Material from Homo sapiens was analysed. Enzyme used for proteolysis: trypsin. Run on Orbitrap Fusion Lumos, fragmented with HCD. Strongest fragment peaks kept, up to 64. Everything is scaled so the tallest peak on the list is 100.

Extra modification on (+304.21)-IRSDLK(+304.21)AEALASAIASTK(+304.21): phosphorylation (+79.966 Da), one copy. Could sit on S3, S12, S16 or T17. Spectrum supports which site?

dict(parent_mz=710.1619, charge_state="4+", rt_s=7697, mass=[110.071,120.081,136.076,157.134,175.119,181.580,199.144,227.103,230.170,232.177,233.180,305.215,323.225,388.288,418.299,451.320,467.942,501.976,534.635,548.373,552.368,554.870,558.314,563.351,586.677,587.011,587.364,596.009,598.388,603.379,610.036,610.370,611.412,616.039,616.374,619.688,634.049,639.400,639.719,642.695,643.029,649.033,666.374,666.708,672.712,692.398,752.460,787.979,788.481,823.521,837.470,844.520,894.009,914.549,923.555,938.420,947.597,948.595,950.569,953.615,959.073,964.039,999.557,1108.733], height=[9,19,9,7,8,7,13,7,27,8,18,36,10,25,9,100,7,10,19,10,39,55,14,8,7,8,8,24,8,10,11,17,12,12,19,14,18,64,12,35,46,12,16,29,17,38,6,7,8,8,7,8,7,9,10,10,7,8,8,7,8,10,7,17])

The fragment evidence, b8+++ at 534.635, b10+++ at 596.009 and b11+++ at 619.688, agrees with S3 but not with S12. S3, not S16, is consistent with b8+++ at 534.635, b10+++ at 596.009 and y3 at 639.400. The assignment to S3 agrees with y2 at 552.368, b10+++ at 596.009 and y3 at 639.400, while the assignment to T17 does not. The site of modification is S3; the peptide is (+304.21)-IRS(+79.97)DLK(+304.21)AEALASAIASTK(+304.21).

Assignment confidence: almost certain
Peak identities: 305.215 is tag ion | 418.299 is b1 | 451.320 is y1 | 467.942 is b6+++ | 534.635 is b8+++ | 552.368 is y2 | 558.314 is b9+++ | 596.009 is b10+++ | 610.370 is y10-NH3++ | 619.688 is b11+++ | 639.400 is y3 | 692.398 is b6-H2O++ | 752.460 is b8-H3PO4++ | 787.979 is b9-H3PO4++ | 788.481 is b9-H3PO4++ 13C | 823.521 is y5 | 844.520 is b10-H3PO4++ | 923.555 is b12-H3PO4++ | 959.073 is b13-H3PO4++ | 964.039 is b12-NH3++ | 999.557 is b13-NH3++